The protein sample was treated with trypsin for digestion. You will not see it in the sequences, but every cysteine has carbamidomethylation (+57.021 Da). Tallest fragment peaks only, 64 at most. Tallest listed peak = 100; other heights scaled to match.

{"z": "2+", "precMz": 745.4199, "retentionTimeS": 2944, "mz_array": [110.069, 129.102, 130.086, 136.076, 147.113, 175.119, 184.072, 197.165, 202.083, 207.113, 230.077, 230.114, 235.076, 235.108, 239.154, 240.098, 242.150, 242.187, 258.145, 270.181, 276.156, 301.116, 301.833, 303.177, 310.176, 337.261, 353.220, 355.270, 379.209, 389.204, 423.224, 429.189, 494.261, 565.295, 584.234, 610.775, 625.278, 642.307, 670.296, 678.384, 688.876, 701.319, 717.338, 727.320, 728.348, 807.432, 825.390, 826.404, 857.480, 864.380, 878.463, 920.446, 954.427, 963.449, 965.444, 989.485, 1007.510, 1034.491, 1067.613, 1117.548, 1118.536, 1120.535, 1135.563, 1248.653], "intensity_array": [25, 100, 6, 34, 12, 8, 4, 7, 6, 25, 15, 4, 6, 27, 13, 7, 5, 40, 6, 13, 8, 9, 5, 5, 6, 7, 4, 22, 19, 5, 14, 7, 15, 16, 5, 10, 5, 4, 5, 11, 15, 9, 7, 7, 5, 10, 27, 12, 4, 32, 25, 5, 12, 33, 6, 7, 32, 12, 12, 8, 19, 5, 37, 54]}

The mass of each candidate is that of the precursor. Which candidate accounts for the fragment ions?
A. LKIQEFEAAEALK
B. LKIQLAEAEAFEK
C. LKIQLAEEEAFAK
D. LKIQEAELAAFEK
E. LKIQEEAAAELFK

Final answer: D, LKIQEAELAAFEK.

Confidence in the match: very strong
Ion assignments:
129.102  y1-H2O
130.086  y1-NH3
147.113  y1
242.187  b2
258.145  y2-H2O
276.156  y2
337.261  b3-H2O
355.270  b3
423.224  y3
494.261  y4
565.295  y5
678.384  y6
688.876  y12++
807.432  y7
878.463  y8
1007.510  y9
1067.613  b10
1117.548  y10-H2O
1118.536  y10-NH3
1135.563  y10
1248.653  y11